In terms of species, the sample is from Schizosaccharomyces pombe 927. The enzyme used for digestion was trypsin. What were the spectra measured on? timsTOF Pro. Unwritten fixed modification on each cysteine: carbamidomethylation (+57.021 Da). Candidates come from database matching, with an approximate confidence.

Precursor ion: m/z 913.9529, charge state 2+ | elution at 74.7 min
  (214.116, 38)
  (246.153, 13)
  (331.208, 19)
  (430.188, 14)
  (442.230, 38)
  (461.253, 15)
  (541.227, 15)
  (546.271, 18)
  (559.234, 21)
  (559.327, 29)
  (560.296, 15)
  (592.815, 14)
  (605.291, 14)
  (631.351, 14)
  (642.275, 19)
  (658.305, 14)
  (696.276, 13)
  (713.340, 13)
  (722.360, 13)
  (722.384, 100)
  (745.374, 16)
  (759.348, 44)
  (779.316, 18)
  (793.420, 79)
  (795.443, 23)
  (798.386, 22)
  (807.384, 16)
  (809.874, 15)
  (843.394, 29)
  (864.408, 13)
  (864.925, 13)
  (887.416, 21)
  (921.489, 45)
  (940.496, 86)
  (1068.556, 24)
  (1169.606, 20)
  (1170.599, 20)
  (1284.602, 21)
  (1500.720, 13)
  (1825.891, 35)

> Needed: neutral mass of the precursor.
1825.891 Da, where the mass equals 2 times (m/z − 1.00728).

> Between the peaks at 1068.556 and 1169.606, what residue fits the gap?
The residue mass of threonine (T) is 101.048, which matches the gap of 101.050.

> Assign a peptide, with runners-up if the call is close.
VNIDTDTQFAYVEGVR - 99%

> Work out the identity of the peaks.
331.208 (y3); 559.327 (y5); 722.384 (y6); 793.420 (y7); 940.496 (y8); 1068.556 (y9); 1169.606 (y10); 1284.602 (y11); 1500.720 (y13); 807.384 (y14++); 864.408 (y15++); 214.116 (b2); 442.230 (b4); 658.305 (b6); 759.348 (b7); 887.416 (b8); 798.386 (y14-H2O++)

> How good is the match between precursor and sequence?
Error in ppm: +3.6 (calculated m/z 913.9496).

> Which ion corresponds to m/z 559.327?
The m/z 559.327 peak is y5, meaning the last 5 residues (VEGVR), charge 1+.

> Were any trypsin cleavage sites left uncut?
The peptide contains none.